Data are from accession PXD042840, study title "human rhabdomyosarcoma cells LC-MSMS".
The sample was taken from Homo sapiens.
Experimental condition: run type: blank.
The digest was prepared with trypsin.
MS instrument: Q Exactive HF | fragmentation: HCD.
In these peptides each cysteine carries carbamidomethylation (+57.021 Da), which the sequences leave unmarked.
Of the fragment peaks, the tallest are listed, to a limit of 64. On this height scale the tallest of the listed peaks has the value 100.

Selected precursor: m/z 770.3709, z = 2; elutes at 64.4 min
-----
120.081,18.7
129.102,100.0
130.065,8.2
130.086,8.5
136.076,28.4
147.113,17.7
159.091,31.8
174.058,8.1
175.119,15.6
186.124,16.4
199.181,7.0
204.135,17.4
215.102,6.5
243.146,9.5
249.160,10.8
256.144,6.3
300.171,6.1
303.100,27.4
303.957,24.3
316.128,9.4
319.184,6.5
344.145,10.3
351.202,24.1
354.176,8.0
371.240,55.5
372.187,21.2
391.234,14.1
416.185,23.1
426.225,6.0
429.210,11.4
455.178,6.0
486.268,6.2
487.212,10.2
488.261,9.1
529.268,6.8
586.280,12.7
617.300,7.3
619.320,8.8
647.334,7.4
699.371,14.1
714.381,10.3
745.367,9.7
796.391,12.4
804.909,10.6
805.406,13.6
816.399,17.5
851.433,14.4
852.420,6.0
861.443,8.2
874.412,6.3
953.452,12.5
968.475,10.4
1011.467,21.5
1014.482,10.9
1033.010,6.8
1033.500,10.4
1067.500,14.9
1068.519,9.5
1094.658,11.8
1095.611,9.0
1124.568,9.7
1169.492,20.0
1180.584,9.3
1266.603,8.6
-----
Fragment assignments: 174.06 is b1; 175.12 is y1; 303.10 is b2; 344.15 is int(EVD); 371.24 is y3; 416.19 is b3; 426.23 is y7²⁺; 486.27 is y4; 529.27 is b4; 619.32 is y10²⁺; 714.38 is y6; 851.43 is y7; 1011.47 is y8; 1124.57 is y9; 1169.49 is b9
Top candidate: [Acetyl]-MELLCHEVDPVR
Match probability: 0.99
Mods: acetylation on the N-terminus
Molecular formula: C65H106N18O21S2
Calculated mass: 1538.7221 Da
Share of listed intensity explained: 26%
Cleavages seen: 9 of 11
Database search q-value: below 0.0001
Observed mass: 1538.727 Da
Stretches of unproven order: E7-V8, P10-V11